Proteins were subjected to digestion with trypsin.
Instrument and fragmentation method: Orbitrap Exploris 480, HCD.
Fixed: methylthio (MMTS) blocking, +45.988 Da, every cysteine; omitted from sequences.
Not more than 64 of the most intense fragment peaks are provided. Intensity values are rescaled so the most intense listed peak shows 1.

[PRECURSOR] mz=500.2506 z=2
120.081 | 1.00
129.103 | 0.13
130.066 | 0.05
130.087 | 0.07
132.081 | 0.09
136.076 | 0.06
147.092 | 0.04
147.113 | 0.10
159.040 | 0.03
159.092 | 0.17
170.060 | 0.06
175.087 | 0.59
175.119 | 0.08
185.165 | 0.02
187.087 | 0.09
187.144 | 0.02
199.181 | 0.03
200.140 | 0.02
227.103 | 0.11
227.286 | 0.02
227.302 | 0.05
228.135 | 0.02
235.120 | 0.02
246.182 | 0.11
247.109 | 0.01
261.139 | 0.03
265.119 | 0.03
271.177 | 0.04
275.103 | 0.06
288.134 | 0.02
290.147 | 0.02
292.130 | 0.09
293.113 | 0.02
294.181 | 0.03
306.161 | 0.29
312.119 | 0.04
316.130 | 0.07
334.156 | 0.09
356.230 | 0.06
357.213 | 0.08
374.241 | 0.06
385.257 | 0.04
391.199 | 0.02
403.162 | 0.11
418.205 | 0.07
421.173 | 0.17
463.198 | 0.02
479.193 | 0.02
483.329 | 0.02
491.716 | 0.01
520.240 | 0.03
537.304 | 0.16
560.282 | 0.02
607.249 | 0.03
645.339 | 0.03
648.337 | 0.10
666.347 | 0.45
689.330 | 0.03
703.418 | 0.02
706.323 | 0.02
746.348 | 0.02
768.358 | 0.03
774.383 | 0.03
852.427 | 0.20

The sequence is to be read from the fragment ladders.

The neutral mass is 998.487 Da for the 2+ precursor at m/z 500.2506.

y series read C-terminus first; origin at water plus a proton (19.018):
y1 147.113: +128.095 = K
y2 246.182: +99.069 = V
y3 374.241: +128.059 = Q
y4 537.304: +163.063 = Y
y5 666.347: +129.043 = E
y6 852.427: +186.080 = W
The whole peptide (MH+) lies 147.07 above the last y ion, matching F

Series: b; read from: N-terminus; start: a proton (1.007):
b2 334.156: +333.149 = possibly F + W (order not shown)
b3 463.198: +129.042 = E

Answer: the peptide is FWEYQVK, with calculated mass 998.486 Da.

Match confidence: 0.99
Fragment assignments: 147.11 (y1), 246.18 (y2), 374.24 (y3), 537.30 (y4), 666.35 (y5), 852.43 (y6), 334.16 (b2), 463.20 (b3), 129.10 (y1-H2O), 130.09 (y1-NH3), 356.23 (y3-H2O), 357.21 (y3-NH3), 648.34 (y5-H2O), 418.21 (y6-NH3++), 306.16 (a2), 200.14 (internal QV-CO), 228.14 (internal QV), 265.12 (internal EY-CO), 275.10 (internal EY-H2O), 288.13 (internal WE-CO), 292.13 (internal YQ), 293.11 (internal EY), 316.13 (internal WE), 391.20 (internal YQV), 403.16 (internal EYQ-H2O), 421.17 (internal EYQ), 479.19 (internal WEY), 520.24 (internal EYQV), 607.25 (internal WEYQ), 120.08 (immonium F), 136.08 (immonium Y), 159.09 (immonium W)